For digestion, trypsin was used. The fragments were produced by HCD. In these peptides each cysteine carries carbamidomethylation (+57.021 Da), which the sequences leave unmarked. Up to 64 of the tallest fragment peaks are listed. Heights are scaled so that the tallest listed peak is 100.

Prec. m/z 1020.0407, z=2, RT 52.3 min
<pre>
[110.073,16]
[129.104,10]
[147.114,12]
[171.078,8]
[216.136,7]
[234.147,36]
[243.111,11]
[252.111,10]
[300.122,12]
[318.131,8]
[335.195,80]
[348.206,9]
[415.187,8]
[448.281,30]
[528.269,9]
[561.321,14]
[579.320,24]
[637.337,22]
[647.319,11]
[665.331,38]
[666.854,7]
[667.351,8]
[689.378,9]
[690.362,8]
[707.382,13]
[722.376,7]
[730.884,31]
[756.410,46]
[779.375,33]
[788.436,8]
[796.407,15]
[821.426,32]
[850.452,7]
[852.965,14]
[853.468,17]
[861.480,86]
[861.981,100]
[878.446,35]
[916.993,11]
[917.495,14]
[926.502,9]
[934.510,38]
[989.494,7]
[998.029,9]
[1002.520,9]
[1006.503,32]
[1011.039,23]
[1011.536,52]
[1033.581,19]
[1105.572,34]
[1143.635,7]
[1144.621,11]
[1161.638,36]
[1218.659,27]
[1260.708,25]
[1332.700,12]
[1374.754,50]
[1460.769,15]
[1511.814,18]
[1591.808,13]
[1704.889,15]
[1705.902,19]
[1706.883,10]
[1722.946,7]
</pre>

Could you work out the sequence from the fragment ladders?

The neutral mass is 2038.067 Da for the 2+ precursor at m/z 1020.0407.

y ions read from the C-terminal end; the starting point is water plus a proton (19.018):
y1 147.114: +128.096 = K
y2 234.147: +87.033 = S
y3 335.195: +101.048 = T
y4 448.281: +113.086 = L/I
y5 579.320: +131.039 = M
y6 707.382: +128.062 = Q
y7 821.426: +114.044 = N
y8 934.510: +113.084 = L/I
y9 1033.581: +99.071 = V
y10 1161.638: +128.057 = Q
y11 1260.708: +99.070 = V
y12 1374.754: +114.046 = N
y13 1511.814: +137.060 = H
Last y -> MH+ (whole peptide): 527.26 = a stretch that the mass alone does not identify

Starting from a proton (1.007), the b series reads from the N-terminus:
b 318.131: +317.124 = maybe M + W; order not shown
b 415.187: +97.056 = P
b 528.269: +113.082 = L/I
b 665.331: +137.062 = H
b 779.375: +114.044 = N
b 878.446: +99.071 = V
b 1006.503: +128.057 = Q
b 1105.572: +99.069 = V
b 1218.659: +113.087 = L/I
b 1332.700: +114.041 = N
b 1460.769: +128.069 = Q
b 1591.808: +131.039 = M
b 1704.889: +113.081 = L/I
Remaining mass between the last b ion and MH+ - H2O: 316.17 = a stretch that the mass alone does not identify

Together the steps give [317.124]PLHNVQVLNQMLTSK, with each open stretch written as its mass. Read L as L or I.

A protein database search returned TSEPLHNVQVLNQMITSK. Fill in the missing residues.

TSE weighs 317.122, for the gap of 317.124.
Calculated mass 2038.052 Da; observed 2038.067 Da.

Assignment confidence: 99%
Fragment matches: {"861.98": "y15++ iso1", "861.48": "y15++", "335.20": "y3+", "1011.54": "parent-NH3++", "1374.75": "y12+", "756.41": "y13++", "934.51": "y8+", "665.33": "b6+", "1161.64": "y10+", "234.15": "y2+", "878.45": "b8+", "1105.57": "b10+", "779.38": "b7+", "1006.50": "b9+", "821.43": "y7+", "730.88": "b13++", "448.28": "y4+", "1218.66": "b11+", "1260.71": "y11+", "579.32": "y5+", "1011.04": "parent-H2O++", "637.34": "a6+", "1705.90": "b15+ iso1", "1033.58": "y9+", "1511.81": "y13+", "853.47": "y15-NH3++ iso1", "110.07": "imm H", "796.41": "b14++", "1460.77": "b13+", "1704.89": "b15+", "917.50": "y16-NH3++", "561.32": "int. PLHNV", "852.97": "y15-NH3++", "1591.81": "b14+", "707.38": "y6+", "147.11": "y1+", "300.12": "b3-H2O+", "1332.70": "b12+", "916.99": "y16-H2O++", "1144.62": "y10-NH3+", "647.32": "b6-H2O+", "243.11": "int. NQ", "129.10": "y1-H2O+", "252.11": "int. HN", "528.27": "b5+", "348.21": "int. PLH", "689.38": "int. PLHNVQ", "667.35": "b12++ iso1", "171.08": "b2-H2O+", "415.19": "b4+", "318.13": "b3+", "1143.64": "y10-H2O+", "722.38": "b13-NH3++", "216.14": "y2-H2O+", "850.45": "a8+", "666.85": "b12++"}